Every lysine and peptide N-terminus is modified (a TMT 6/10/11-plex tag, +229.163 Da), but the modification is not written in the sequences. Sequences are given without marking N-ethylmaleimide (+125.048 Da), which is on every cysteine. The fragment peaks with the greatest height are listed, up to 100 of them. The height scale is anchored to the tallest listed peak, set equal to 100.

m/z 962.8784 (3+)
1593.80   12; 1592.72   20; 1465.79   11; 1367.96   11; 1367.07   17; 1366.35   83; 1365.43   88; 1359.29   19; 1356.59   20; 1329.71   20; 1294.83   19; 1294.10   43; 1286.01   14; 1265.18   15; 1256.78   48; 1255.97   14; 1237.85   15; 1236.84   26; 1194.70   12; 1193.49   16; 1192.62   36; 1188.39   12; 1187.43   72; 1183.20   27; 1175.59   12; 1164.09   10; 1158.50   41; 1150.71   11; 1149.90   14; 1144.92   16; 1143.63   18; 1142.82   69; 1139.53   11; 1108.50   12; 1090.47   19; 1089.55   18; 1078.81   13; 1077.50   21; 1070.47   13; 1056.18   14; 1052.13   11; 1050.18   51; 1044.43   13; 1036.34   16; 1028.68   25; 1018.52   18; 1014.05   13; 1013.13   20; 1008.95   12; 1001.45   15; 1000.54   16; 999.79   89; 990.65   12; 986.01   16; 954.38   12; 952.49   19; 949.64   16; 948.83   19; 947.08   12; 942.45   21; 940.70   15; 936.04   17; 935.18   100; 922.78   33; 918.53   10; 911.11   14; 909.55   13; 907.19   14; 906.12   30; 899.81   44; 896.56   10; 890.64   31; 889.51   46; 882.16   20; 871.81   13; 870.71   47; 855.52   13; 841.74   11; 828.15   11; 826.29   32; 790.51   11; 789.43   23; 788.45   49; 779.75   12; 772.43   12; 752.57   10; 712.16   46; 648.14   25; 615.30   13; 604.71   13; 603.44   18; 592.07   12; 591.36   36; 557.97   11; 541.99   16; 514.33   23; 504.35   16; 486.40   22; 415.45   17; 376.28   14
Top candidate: ANVPNKVIQCFAETGQVQK (0.99)
Formula: C120[13C]12H215N30[15N]3O36S; Calculated monoisotopic mass: 2885.6042 Da; Explained intensity: 45%; Backbone bonds with an ion: 15 of 18; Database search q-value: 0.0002; Neutral mass: 2885.613 Da; Residues whose order the peaks leave open: N2-V3, P4-K6
Interpreted peaks: {"376.28": "y(1)", "486.40": "a(3) or y(2)-H2O", "504.35": "y(2)", "514.33": "b(3)", "541.99": "b(6)++", "591.36": "b(7)++", "603.44": "y(3)", "648.14": "b(8)++", "712.16": "b(9)++", "788.45": "y(5)", "789.43": "y(5) iso1", "826.29": "b(10)++", "889.51": "y(6)", "890.64": "y(6) iso1", "899.81": "b(11)++", "935.18": "b(12)++", "999.79": "b(13)++", "1000.54": "y(7)-H2O", "1018.52": "y(7)", "1050.18": "b(14)++", "1078.81": "b(15)++", "1089.55": "y(8)", "1142.82": "b(16)++", "1187.43": "y(16)++", "1192.62": "b(17)++", "1236.84": "y(17)++ or y(9)", "1294.10": "y(18)++", "1294.83": "b(8)", "1592.72": "y(11)", "1593.80": "y(11) iso1"}

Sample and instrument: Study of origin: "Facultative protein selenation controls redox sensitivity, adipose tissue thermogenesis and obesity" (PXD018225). The biological material was derived from Mus musculus. The protease here was trypsin. Spectra from LTQ Orbitrap Velos, fragmentation method CID. Low-resolution MS/MS; allow 0.5 m/z on fragment masses.